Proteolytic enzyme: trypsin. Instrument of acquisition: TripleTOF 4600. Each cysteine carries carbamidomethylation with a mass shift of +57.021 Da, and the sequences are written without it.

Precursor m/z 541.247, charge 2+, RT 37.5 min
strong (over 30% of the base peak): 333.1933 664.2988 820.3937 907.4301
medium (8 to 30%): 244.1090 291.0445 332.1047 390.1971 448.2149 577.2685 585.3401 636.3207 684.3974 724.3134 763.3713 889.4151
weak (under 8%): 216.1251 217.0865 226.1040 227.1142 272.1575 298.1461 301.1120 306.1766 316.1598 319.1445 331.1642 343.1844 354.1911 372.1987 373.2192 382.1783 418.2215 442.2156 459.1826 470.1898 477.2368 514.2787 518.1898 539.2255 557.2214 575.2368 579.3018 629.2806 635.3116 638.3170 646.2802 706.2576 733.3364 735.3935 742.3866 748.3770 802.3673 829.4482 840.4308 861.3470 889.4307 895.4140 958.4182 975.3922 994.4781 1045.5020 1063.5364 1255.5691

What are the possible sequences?
SSSGVSEDWK
Confidence: high
Runners-up: none

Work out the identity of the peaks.
301.1120 -> b4-H2O | 316.1598 -> y2-NH3 | 331.1642 -> internal SSGV | 333.1933 -> y2 | 382.1783 -> y6²⁺ | 448.2149 -> y3 | 518.1898 -> internal SEDW | 577.2685 -> y4 | 646.2802 -> y5-H2O | 664.2988 -> y5 | 763.3713 -> y6 | 802.3673 -> y7-H2O | 820.3937 -> y7 | 889.4151 -> y8-H2O | 907.4301 -> y8

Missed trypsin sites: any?
Zero missed sites.

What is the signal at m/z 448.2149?
The ion y3 gives the peak at m/z 448.2149; it corresponds to the last 3 residues (DWK), charge 1+.

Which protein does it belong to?
NADH-ubiquinone oxidoreductase 75 kDa subunit, mitochondrial (ndufs1.L, A0A8J0TIW2), residues 508 to 517 (shared; other genes: 2).

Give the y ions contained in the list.
y2, y3, y4, y5, y6, y7 and y8.